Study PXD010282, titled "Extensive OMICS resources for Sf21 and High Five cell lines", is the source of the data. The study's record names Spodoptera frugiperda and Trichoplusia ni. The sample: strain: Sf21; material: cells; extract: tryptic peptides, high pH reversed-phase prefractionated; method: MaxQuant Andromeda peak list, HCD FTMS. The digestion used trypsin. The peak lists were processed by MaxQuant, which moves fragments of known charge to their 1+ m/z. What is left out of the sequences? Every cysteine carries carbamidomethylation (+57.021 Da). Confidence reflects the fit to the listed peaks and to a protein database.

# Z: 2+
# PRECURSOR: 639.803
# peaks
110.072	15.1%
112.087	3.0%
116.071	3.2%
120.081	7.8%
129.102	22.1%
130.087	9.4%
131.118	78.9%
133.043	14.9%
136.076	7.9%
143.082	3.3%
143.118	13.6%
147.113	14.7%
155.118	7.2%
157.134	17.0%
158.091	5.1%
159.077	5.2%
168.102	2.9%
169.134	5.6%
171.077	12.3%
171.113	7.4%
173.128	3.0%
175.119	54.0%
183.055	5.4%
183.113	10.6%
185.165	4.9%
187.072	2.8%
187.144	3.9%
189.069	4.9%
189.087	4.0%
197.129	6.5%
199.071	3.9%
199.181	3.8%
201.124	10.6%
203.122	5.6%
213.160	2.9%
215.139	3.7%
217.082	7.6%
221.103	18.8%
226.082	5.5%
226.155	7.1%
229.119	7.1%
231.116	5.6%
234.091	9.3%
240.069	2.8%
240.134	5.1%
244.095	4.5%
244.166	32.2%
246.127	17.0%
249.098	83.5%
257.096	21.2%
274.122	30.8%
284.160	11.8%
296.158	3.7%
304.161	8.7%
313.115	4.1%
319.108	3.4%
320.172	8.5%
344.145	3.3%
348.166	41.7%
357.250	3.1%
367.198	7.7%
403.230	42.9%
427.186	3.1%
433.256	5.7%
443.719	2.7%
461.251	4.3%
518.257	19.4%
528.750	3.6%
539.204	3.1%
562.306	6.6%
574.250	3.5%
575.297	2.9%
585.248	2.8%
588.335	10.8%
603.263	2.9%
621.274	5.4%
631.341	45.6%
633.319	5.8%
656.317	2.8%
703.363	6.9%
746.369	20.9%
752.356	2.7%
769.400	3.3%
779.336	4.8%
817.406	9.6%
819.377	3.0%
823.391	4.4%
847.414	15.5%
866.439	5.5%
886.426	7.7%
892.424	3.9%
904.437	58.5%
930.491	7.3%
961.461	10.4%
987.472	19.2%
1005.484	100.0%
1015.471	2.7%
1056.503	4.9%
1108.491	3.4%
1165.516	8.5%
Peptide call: LCTGTDLDVER
Reliability: 99%
Molecular formula: C51H87N15O21S
Monoisotopic mass: 1277.5922 Da
Order taken from the database: none
Fragment ions: y1 = 175.119; y2 = 304.161; y3 = 403.230; y4 = 518.257; y5 = 631.341; y6 = 746.369; y7 = 847.414; y8 = 904.437; y9 = 1005.484; y10 = 1165.516; b2 = 274.122; y1-NH3 = 158.091; y8-H2O = 886.426; y8-H2O++ = 443.719; y9-H2O = 987.472; a2 = 246.127; int CTG = 319.108; int DLD = 344.145; immonium R-NH3 = 112.087; immonium C(cam) = 133.043